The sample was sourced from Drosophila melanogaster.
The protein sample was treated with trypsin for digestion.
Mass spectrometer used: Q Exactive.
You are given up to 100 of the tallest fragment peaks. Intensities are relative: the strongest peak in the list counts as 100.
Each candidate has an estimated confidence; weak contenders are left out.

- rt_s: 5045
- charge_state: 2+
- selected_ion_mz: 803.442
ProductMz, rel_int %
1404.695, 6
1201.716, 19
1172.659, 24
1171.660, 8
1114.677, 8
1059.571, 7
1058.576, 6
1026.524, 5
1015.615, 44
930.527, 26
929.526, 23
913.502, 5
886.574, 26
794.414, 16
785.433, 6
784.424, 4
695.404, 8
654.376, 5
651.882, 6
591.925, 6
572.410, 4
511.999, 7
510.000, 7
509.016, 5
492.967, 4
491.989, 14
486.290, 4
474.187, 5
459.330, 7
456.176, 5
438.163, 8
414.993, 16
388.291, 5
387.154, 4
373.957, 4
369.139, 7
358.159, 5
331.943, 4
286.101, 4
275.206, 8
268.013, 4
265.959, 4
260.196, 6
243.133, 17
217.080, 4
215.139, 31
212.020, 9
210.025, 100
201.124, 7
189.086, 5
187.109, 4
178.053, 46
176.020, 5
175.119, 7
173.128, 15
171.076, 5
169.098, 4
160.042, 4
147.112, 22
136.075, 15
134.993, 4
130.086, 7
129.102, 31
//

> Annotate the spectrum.
147.112 [y1], 275.206 [y2], 388.291 [y3], 459.330 [y4], 572.410 [y5], 886.574 [y8], 1015.615 [y9], 1114.677 [y10], 1201.716 [y11], 651.882 [y12²⁺], 695.404 [y13²⁺], 217.080 [b2], 129.102 [y1-H2O], 130.086 [y1-NH3], 286.101 [b3-H2O], 387.154 [b4-H2O], 474.187 [b5-H2O], 189.086 [a2]

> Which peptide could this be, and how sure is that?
{"ESSTSVESQVIALKK": "99%"}

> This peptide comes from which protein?
Protein smoothened (smo, P91682), residues 739 to 753.

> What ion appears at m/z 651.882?
At m/z 651.882 the ion is y12²⁺, which denotes the last 12 residues (TSVESQVIALKK), charge 2+.